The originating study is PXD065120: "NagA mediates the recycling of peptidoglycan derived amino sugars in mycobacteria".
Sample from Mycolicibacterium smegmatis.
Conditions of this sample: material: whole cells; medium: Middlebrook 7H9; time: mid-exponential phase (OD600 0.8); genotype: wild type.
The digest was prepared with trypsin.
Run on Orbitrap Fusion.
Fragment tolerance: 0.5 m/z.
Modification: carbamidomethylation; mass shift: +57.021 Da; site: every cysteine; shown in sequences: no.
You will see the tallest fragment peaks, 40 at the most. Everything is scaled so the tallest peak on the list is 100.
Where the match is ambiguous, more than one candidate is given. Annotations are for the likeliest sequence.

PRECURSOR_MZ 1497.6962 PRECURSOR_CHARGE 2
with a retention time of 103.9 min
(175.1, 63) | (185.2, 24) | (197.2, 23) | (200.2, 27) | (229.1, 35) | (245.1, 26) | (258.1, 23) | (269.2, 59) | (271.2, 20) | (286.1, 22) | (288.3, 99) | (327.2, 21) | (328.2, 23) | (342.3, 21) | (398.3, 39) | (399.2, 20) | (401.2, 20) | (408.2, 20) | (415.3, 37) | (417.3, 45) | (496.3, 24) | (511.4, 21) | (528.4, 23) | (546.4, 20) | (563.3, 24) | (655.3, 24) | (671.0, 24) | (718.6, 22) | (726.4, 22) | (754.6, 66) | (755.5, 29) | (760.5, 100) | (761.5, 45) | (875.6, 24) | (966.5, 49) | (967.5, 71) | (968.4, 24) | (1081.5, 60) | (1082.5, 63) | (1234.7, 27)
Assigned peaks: y(1) 175.1 | a(2) 258.1 | b(2)-NH3 269.2 | y(2)-NH3 271.2 | b(2) 286.1 | y(2) 288.3 | b(3)-NH3 398.3 | b(3) 415.3 | y(3) 417.3 | b(4)-NH3 511.4 | b(4) 528.4 | y(4) 546.4 | a(6) 726.4 | y(6) 760.5 | y(6) 13C 761.5 | y(7) 875.6 | b(8) 966.5 | b(9) 1081.5
Best candidate: ERELPEPDDEFAQLASEYDTIEELR
Assignment confidence: 99%
Runners-up: none in contention
Formula: C129H196N32O50 | Theoretical neutral mass: 2993.3778 Da | Precursor error: +0.0 ppm | Matched intensity: 54% | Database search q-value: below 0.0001 | Source protein: Trigger factor (tig, A0R199) | Position in protein: 239-263 | Species: Mycolicibacterium smegmatis | Order not fixed by the main ion series: E1-R2, P5-D8, E10-Y18, T20-I21